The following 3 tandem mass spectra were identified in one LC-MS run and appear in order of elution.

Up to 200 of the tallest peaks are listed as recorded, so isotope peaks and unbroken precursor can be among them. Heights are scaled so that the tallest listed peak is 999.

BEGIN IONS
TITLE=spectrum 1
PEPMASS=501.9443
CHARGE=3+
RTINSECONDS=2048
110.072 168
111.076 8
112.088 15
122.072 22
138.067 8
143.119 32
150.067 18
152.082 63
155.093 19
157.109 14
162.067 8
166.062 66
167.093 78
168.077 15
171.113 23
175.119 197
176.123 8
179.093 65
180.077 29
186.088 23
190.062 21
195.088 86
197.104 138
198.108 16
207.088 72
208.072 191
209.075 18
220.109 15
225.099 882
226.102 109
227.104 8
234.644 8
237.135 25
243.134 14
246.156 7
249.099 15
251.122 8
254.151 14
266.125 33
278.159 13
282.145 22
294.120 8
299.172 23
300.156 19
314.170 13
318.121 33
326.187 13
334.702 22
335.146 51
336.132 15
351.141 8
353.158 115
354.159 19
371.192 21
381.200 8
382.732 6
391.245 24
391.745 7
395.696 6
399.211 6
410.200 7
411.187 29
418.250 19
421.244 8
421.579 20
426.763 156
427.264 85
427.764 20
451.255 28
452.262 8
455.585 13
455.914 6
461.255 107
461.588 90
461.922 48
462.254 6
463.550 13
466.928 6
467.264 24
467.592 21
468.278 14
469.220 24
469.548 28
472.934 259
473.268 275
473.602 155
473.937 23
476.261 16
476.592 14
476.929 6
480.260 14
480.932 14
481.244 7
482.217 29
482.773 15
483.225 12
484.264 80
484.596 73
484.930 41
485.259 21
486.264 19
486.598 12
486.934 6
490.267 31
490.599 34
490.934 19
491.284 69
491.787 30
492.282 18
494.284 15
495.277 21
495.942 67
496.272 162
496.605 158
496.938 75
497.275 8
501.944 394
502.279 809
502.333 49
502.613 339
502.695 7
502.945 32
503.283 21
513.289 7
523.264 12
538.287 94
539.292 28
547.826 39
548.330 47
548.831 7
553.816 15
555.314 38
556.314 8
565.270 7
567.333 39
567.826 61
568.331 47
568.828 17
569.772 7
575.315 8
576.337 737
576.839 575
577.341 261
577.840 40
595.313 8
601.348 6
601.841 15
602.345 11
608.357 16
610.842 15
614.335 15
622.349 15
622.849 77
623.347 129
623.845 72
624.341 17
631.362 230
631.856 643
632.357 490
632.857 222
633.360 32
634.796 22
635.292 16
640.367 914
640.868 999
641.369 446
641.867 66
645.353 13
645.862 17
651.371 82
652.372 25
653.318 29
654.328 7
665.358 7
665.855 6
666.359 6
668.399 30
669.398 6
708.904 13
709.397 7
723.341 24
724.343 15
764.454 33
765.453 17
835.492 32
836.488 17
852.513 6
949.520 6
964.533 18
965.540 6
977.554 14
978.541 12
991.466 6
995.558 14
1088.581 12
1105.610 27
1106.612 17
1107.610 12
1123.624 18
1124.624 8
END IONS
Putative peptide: SHQGLEALLSHRR
Posterior probability: 0.99
Next best: none
Formula: C63H106N24O19
Calculated monoisotopic mass: 1502.8066 Da
Cleavages seen: 11 of 12
Species: Homo sapiens
Precursor neutral mass: 1502.811 Da
Order not shown by the fragments: H11-R12
Fragment ions: 640.87 [y11++ iso1], 640.37 [y11++], 225.10 [b2], 576.34 [y10++], 631.86 [y11-NH3++], 576.84 [y10++ iso1], 632.36 [y11-NH3++ iso1], 641.37 [y11++ iso2], 501.94 [precursor+++], 473.27 [y12+++ iso1], 577.34 [y10++ iso2], 472.93 [y12+++], 631.36 [y11-H2O++], 632.86 [y11-NH3++ iso2], 175.12 [y1], 110.07 [imm(H)], 496.27 [precursor-NH3+++], 496.61 [precursor-NH3+++ iso1], 426.76 [y7++], 473.60 [y12+++ iso2], 197.10 [a2], 353.16 [b3], 226.10 [b2 iso1], 538.29 [y4-NH3], 427.26 [y7++ iso1], 651.37 [y5-NH3], 496.94 [precursor-NH3+++ iso2], 207.09 [b2-H2O], 491.28 [y8++], 495.94 [precursor-H2O+++], 641.87 [y11++ iso3], 567.83 [y10-NH3++], 335.15 [b3-H2O], 568.33 [y10-NH3++ iso1], 548.33 [y9++ iso1], 577.84 [y10++ iso3], 547.83 [y9++], 567.33 [y10-H2O++], 555.31 [y4], 266.13 [HQ internal], 764.45 [y6-NH3], 143.12 [GL-CO internal], 835.49 [y7-NH3], 633.36 [y11-NH3++ iso3], 668.40 [y5], 491.79 [y8++ iso1], 539.29 [y4-NH3 iso1], 451.26 [y3-NH3], 652.37 [y5-NH3 iso1], 723.34 [b7], 391.25 [y6++], 299.17 [QGL internal], 473.94 [y12+++ iso3], 171.11 [GL internal], 186.09 [QG internal], 282.15 [GLE-H2O internal], 334.70 [y5++], 371.19 [GLEA internal], 427.76 [y7++ iso2], 354.16 [b3 iso1], 300.16 [GLE internal], 418.25 [y7-NH3++], 964.53 [y8-NH3], 568.83 [y10-NH3++ iso2], 836.49 [y7-NH3 iso1], 765.45 [y6-NH3 iso1], 198.11 [a2 iso1], 494.28 [LSHR internal], 112.09 [imm(R-NH3)], 168.08 [b3-H2O++], 482.77 [y8-NH3++], 336.13 [b3-NH3], 724.34 [b7 iso1], 243.13 [LE internal], 468.28 [y3], 157.11 [y1-H2O], 314.17 [LEA internal], 326.19 [y5-NH3++], 278.16 [y4++], 523.26 [b5], 227.10 [b2 iso2], 452.26 [y3-NH3 iso1], 234.64 [y3++], 497.28 [precursor-NH3+++ iso3], 176.12 [y1 iso1], 381.20 [SHR internal], 556.31 [y4 iso1], 111.08 [imm(H) iso1], 548.83 [y9++ iso2], 391.75 [y6++ iso1], 665.36 [b12++], 852.51 [y7], 382.73 [y6-NH3++], 949.52 [b9], 965.54 [y8-NH3 iso1], 665.86 [b12++ iso1], 666.36 [b12++ iso2], 669.40 [y5 iso1]

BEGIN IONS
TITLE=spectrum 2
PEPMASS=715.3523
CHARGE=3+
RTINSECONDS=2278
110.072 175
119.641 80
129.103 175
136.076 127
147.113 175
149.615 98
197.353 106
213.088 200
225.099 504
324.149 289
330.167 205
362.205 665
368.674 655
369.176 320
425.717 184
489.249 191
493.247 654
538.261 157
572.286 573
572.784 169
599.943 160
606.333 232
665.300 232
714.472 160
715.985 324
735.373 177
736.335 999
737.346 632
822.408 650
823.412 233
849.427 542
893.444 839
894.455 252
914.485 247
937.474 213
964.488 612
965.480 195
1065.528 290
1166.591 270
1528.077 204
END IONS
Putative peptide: HSPAGSQALQTTAASELMSQK isolated at M+1
Posterior probability: 0.85
Next best: none
Formula: C88H147N27O33S
Calculated monoisotopic mass: 2142.0375 Da
Cleavages seen: 14 of 20
Species: Homo sapiens
Precursor neutral mass: 2143.035 Da (M+1 peak)
Order not shown by the fragments: H1-S2, P3-Q7, S19-Q20
Fragment ions: 736.34 [b8], 893.44 [y8], 362.21 [y3], 368.67 [b8++], 493.25 [y4], 822.41 [y7], 964.49 [y9], 849.43 [b9], 225.10 [b2], 369.18 [b8++ iso1], 1065.53 [y10], 324.15 [b7-H2O++], 1166.59 [y11], 894.46 [y8 iso1], 823.41 [y7 iso1], 665.30 [b7], 606.33 [y5], 330.17 [SEL internal], 489.25 [b10++], 735.37 [y6], 110.07 [imm(H)], 129.10 [y1-H2O], 147.11 [y1]

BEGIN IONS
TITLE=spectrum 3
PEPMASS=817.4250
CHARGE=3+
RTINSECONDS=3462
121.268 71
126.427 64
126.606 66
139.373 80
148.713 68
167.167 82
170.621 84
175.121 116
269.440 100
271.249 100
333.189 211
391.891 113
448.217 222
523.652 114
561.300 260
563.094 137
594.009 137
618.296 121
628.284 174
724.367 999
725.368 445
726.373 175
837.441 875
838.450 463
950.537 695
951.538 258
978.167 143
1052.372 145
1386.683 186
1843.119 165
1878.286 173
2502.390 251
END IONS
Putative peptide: ADKDQANDGLSSALLILYLDSAR isolated at M+1
Posterior probability: 0.85
Next best: none
Formula: C105H173N29O38
Calculated monoisotopic mass: 2448.2496 Da
Cleavages seen: 7 of 22
Species: Homo sapiens
Precursor neutral mass: 2449.253 Da (M+1 peak)
Order not shown by the fragments: A1-L15, S21-A22
Fragment ions: 724.37 [y6], 837.44 [y7], 950.54 [y8], 838.45 [y7 iso1], 725.37 [y6 iso1], 561.30 [y5], 951.54 [y8 iso1], 448.22 [y4], 333.19 [y3], 726.37 [y6 iso2], 628.28 [b13-H2O++], 175.12 [y1]

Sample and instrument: Derived from Homo sapiens. Digest: trypsin. Tandem mass spectra were obtained by HCD.